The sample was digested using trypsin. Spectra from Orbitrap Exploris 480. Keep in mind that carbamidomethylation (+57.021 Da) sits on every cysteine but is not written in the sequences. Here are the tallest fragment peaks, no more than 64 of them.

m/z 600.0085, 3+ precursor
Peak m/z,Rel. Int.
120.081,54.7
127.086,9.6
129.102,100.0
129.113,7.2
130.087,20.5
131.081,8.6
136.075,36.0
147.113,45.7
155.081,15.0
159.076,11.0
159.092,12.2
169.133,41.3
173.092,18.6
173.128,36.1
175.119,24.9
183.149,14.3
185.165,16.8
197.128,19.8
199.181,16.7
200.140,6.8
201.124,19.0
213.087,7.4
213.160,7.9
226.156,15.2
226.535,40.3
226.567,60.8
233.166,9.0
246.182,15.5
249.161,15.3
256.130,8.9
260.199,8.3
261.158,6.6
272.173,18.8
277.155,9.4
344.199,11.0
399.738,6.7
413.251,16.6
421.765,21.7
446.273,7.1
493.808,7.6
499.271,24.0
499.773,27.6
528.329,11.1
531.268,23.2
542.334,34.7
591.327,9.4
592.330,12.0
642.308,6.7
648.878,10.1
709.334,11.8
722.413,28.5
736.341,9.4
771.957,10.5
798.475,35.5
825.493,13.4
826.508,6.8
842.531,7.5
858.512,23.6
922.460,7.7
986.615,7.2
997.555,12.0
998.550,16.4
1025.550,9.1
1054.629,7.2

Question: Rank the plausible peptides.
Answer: TGPVFLEGAKPGDALVVK (confidence 0.99)

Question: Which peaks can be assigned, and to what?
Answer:
| m/z | ion |
|---|---|
| 120.081 | F immonium |
| 129.102 | y1-H2O |
| 130.087 | y1-NH3 |
| 131.081 | a2 |
| 147.113 | y1 |
| 159.076 | b2 |
| 173.128 | y3++ |
| 246.182 | y2 |
| 256.130 | b3 |
| 344.199 | internal PVF |
| 399.738 | y8++ |
| 592.330 | y12++ |
| 648.878 | y13++ |
| 722.413 | y14++ |
| 771.957 | y15++ |
| 798.475 | y8 |
| 1054.629 | y11 |

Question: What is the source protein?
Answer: Acetamidase/formamidase (Ferpe_0150, H9U9W0), residues 63 to 80.